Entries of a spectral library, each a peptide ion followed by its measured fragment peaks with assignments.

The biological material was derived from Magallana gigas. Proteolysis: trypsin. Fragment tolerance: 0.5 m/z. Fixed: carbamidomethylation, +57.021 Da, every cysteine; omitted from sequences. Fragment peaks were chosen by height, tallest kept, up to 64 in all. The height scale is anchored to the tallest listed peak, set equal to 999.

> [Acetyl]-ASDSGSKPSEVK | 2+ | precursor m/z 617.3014
203.04	45	?
228.22	45	y2-H2O
246.23	427	y2
290.16	46	?
298.15	86	b3-H2O
316.16	77	b3
385.29	66	b4-H2O
403.26	100	b4
416.32	68	y8++
434.17	62	?
442.19	216	b5-H2O
443.28	52	b5-H2O M+1
450.96	74	?
459.95	999	y9++
460.90	48	?
462.20	45	y4
511.29	52	?
517.49	256	y10++
541.32	118	y5-H2O
545.52	49	?
547.24	106	b6
551.96	139	y11-H2O++
559.36	777	y5
560.66	627	y11++
561.29	322	?
568.51	68	?
577.41	51	?
583.06	45	?
584.15	62	?
586.28	147	?
587.37	69	?
589.31	67	?
593.39	56	?
594.55	63	?
599.48	372	?
600.32	60	?
605.68	93	?
608.20	822	prec-H2O++
608.88	399	?
657.35	62	b7-H2O
673.34	137	?
674.44	52	?
685.36	52	?
687.45	196	y6
754.11	53	?
772.47	102	b8
774.49	187	y7
775.48	55	y7 M+1
788.45	53	?
831.54	388	y8
832.48	148	y8 M+1
857.32	47	?
875.41	136	?
876.39	60	?
918.56	191	y9
919.60	70	y9 M+1
970.43	126	b10-H2O
971.45	46	?
988.45	502	b10
989.42	186	b10 M+1
1033.48	46	y10
1069.41	64	?
1087.45	139	b11
1088.57	53	b11 M+1
Estimated confidence: 99%

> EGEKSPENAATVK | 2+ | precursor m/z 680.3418
477.35	18	?
513.28	61	b5-H2O
514.31	12	?
522.87	38	?
531.35	31	b5
539.45	16	?
548.58	21	?
556.97	40	?
557.89	17	?
589.59	13	?
592.50	14	?
599.38	19	?
603.47	24	y6
604.41	14	?
606.65	42	?
615.68	60	?
616.38	41	?
617.98	15	?
626.34	23	?
627.50	14	?
630.56	13	?
631.69	24	?
635.58	18	?
636.45	20	?
637.97	52	?
640.01	19	?
644.20	14	?
644.87	29	?
647.09	16	?
648.18	17	?
649.08	40	?
649.97	18	?
651.11	13	?
653.15	17	?
653.99	42	?
656.35	18	?
657.68	23	?
658.46	31	?
659.65	56	?
661.72	45	?
662.54	194	?
663.40	51	?
664.14	18	?
665.12	22	?
667.72	58	?
668.49	45	?
669.52	15	?
671.47	999	prec-H2O++
672.41	40	?
673.53	64	?
691.08	28	?
692.00	26	?
769.64	32	?
776.50	16	?
829.48	137	y8
830.52	47	y8 M+1
833.68	15	?
841.05	16	?
865.43	13	?
897.93	44	?
898.57	18	?
916.51	100	y9
917.50	46	y9 M+1
1002.53	13	?
Estimated confidence: 98%